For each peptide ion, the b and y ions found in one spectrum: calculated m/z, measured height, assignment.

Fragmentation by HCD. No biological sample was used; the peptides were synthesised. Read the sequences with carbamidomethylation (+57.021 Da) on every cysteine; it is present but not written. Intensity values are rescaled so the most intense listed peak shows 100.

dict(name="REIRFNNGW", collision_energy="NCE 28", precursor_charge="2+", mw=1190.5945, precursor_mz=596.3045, ms2=[
    (205.097, 56.7, "y(1)"),
    (262.119, 58.3, "y(2)"),
    (278.172, 13.3, "b(4) 2+"),
    (286.151, 65.0, "b(2)"),
    (351.706, 11.7, "b(5) 2+"),
    (399.235, 33.3, "b(3)"),
    (408.727, 35.0, "b(6) 2+"),
    (465.749, 46.7, "b(7) 2+"),
    (494.260, 45.0, "b(8) 2+"),
    (555.336, 16.7, "b(4)"),
    (793.374, 18.3, "y(6)"),
    (906.458, 100.0, "y(7)"),
    (1035.501, 66.7, "y(8)")
])

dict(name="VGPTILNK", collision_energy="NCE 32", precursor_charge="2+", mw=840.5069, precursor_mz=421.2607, ms2=[
    (147.113, 15.0, "y(1)"),
    (157.097, 23.0, "b(2)"),
    (244.166, 3.0, "y(4) 2+"),
    (254.150, 2.0, "b(3)"),
    (261.156, 38.0, "y(2)"),
    (343.216, 100.0, "y(6) 2+"),
    (371.727, 4.0, "y(7) 2+"),
    (374.240, 49.0, "y(3)"),
    (487.324, 36.0, "y(4)"),
    (588.372, 57.0, "y(5)"),
    (685.424, 26.0, "y(6)"),
    (742.446, 61.0, "y(7)")
])

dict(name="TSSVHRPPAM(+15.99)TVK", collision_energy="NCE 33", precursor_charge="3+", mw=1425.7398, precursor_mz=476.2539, ms2=[
    (147.113, 47.0, "y(1)"),
    (189.087, 42.0, "b(2)"),
    (246.181, 14.0, "y(2)"),
    (276.119, 7.0, "b(3)"),
    (334.677, 3.0, "b(6) 2+"),
    (347.229, 7.0, "y(3)"),
    (380.207, 6.0, "y(7) 2+"),
    (383.204, 2.0, "b(7) 2+"),
    (458.258, 18.0, "y(8) 2+"),
    (467.249, 5.0, "b(9) 2+"),
    (494.264, 4.0, "y(4)"),
    (512.246, 4.0, "b(5)"),
    (526.787, 95.0, "y(9) 2+"),
    (540.766, 25.0, "b(10) 2+"),
    (576.321, 39.0, "y(10) 2+"),
    (591.290, 14.0, "b(11) 2+"),
    (619.837, 100.0, "y(11) 2+"),
    (640.824, 5.0, "b(12) 2+"),
    (662.354, 5.0, "y(6)"),
    (663.353, 60.0, "y(12) 2+"),
    (668.347, 8.0, "b(6)"),
    (759.407, 35.0, "y(7)"),
    (915.508, 7.0, "y(8)"),
    (1052.567, 3.0, "y(9)"),
    (1080.526, 3.0, "b(10)")
])

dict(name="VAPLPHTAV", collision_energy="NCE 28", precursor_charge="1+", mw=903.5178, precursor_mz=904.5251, ms2=[
    (268.166, 7.0, "b(3)"),
    (381.250, 2.0, "b(4)"),
    (427.230, 3.0, "y(4)"),
    (478.302, 2.0, "b(5)"),
    (524.283, 100.0, "y(5)"),
    (615.361, 9.0, "b(6)"),
    (637.367, 3.0, "y(6)"),
    (716.409, 19.0, "b(7)"),
    (734.420, 55.0, "y(7)"),
    (787.446, 15.0, "b(8)"),
    (805.457, 7.0, "y(8)")
])

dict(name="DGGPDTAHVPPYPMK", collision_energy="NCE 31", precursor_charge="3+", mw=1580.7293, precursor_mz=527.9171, ms2=[
    (147.113, 12.0, "y(1)"),
    (173.056, 33.0, "b(2)"),
    (230.077, 10.0, "b(3)"),
    (278.153, 4.0, "y(2)"),
    (318.165, 1.0, "y(5) 2+"),
    (327.130, 1.0, "b(4)"),
    (366.691, 54.0, "y(6) 2+"),
    (375.206, 35.0, "y(3)"),
    (376.154, 2.0, "b(8) 2+"),
    (474.215, 1.0, "b(10) 2+"),
    (484.755, 4.0, "y(8) 2+"),
    (520.273, 3.0, "y(9) 2+"),
    (538.269, 6.0, "y(4)"),
    (570.797, 8.0, "y(10) 2+"),
    (604.273, 7.0, "b(12) 2+"),
    (628.311, 12.0, "y(11) 2+"),
    (635.322, 17.0, "y(5)"),
    (676.837, 28.0, "y(12) 2+"),
    (705.348, 17.0, "y(13) 2+"),
    (732.375, 100.0, "y(6)"),
    (733.858, 7.0, "y(14) 2+"),
    (751.301, 5.0, "b(8)"),
    (831.443, 9.0, "y(7)"),
    (850.369, 3.0, "b(9)"),
    (968.502, 5.0, "y(8)"),
    (1039.539, 1.0, "y(9)"),
    (1140.587, 1.0, "y(10)")
])